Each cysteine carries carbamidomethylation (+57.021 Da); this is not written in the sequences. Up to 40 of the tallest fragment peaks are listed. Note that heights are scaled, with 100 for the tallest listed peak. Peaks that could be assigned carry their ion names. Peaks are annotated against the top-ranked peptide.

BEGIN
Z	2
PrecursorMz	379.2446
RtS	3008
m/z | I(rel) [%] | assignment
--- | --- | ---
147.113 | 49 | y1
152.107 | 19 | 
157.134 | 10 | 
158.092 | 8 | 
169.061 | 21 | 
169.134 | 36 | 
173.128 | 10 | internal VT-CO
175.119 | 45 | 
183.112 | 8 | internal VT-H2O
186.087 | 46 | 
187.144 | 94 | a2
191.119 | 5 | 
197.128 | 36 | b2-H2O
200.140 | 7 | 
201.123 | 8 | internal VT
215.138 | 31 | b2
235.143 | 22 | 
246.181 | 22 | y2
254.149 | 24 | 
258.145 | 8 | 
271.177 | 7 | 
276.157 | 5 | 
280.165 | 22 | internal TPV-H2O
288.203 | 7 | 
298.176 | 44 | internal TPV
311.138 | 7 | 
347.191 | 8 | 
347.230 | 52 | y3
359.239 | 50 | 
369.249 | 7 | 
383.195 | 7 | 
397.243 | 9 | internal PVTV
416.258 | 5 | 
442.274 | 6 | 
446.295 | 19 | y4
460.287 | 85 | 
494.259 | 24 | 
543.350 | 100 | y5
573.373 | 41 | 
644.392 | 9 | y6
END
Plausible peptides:
* ITPVTVK	confident
Modifications: none | Molecular formula: C35H64N8O10 | Error: +0.1 ppm | Bond coverage: 6 of 6 | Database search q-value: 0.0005 | Source protein: Nucleolar and coiled-body phosphoprotein 1 (NOLC1, Q14978) | Order not fixed by the main ion series: none

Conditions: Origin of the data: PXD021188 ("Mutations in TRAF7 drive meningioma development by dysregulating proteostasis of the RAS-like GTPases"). Source species: Homo sapiens. Conditions of this sample: material: primary meningeal cells; extract: tryptic digest, total proteome. Digestion of the proteins employed trypsin. The mass spectrometer was Q Exactive HF.